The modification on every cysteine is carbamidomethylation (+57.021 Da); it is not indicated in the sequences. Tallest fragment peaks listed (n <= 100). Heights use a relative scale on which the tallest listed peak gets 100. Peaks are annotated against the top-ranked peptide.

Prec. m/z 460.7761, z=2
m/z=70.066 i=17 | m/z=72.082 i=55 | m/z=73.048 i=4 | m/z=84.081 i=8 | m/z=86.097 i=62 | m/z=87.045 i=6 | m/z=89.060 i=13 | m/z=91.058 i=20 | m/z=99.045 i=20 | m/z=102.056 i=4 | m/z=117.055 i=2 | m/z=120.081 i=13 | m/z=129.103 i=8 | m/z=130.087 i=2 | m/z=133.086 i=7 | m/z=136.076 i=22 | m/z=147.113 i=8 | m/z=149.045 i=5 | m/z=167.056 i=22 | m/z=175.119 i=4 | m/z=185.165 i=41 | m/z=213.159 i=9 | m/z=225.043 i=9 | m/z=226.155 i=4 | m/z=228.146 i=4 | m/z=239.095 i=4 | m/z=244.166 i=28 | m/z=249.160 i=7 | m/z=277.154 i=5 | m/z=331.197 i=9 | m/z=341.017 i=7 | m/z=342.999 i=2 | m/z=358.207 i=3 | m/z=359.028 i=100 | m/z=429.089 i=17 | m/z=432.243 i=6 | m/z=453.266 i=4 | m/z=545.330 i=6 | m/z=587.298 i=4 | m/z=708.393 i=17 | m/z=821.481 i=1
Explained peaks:
- y_1 +K, 147.113
- y_2 +P, 244.166
- y_3 +S, 331.197
- y_4 +T, 432.243
- y_5 +L, 545.330
- y_6 +Y, 708.393
- y_7 +L, 821.481
- b_2 +VL, 213.159
- y_1-H2O, 129.103
- y_1-NH3, 130.087
- y_2-H2O, 226.155
- a_2, 185.165
- internal LY-CO, 249.160
- internal LY, 277.154
- immonium P, 70.066
- immonium V, 72.082
- immonium K-NH3, 84.081
- immonium L/I, 86.097
- immonium Y, 136.076
Likeliest peptide: VLYLTSPK
How sure: 99%
Alternative assignments: -
Calculated monoisotopic mass: 919.5379 Da
Precursor mass error: -0.2 ppm

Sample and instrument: Taxonomy: Leishmania mexicana MHOM/GT/2001/U1103. The study defines the protein composition of the Leishmania mexicana promastigote flagellum. Promastigotes were deflagellated by calcium shock and mechanical shearing; isolated flagella and deflagellated cell bodies were each split into detergent-soluble and detergent-insoluble fractions, and the four fractions were compared by label-free spectral index quantitation (SINQ) to find proteins enriched in each. Recorded for this sample: run type: fraction series; time: promastigote stage; material: deflagellated cell bodies; extract: detergent-soluble (1% octylglucoside supernatant); fraction: gel slice 3. Cleavage enzyme: trypsin. The instrument in this experiment was Q Exactive.